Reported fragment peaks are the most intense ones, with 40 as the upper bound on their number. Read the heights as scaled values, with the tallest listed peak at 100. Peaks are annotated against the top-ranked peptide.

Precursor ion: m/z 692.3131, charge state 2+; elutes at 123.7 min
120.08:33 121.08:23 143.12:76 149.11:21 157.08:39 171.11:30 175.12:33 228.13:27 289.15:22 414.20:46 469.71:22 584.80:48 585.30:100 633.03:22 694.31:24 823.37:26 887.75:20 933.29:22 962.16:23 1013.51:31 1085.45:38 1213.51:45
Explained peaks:
ion	m/z
y1 +R	175.12
y6	694.31
y7 +E	823.37
y9 +DF	1085.45
y11 +GA	1213.51
b2 +AV	171.11
b3 +G	228.13
b5 +AD	414.20
a2	143.12
Imm-F	120.08
Best hit: AVGADFEFADGER - secure
Modifications: none
Elemental formula: C60H86N16O22
Calculated mass: 1382.6103 Da
Error: +1.0 ppm
Matched intensity: 49%
Bonds covered: 7 of 12
Protein match: Coatomer subunit beta' (LOC112291823, A0A2K1JGV2)
Residues: 360-372
Precursor neutral mass: 1382.612 Da
Order not shown by the fragments: A1-V2, F8-E12

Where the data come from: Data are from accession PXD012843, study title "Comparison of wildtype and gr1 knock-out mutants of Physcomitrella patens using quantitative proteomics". The sample derives from Physcomitrium patens. The study asks how loss of the plastid/mitochondrial glutathione reductase GR1 affects the moss proteome and redox balance. Wild-type background (redox sensor line) and gr1 knockout protonema were metabolically labelled with 15N and mixed, under low light or after 1 h of high light, with one label swap per light condition. Sample conditions: material: protonema; treatment: high light; time: 1 h; mixed genotypes: wild type background (plastid roGFP2 sensor line) and gr1 knockout. The proteins underwent trypsin digestion. Setup: Q Exactive, HCD.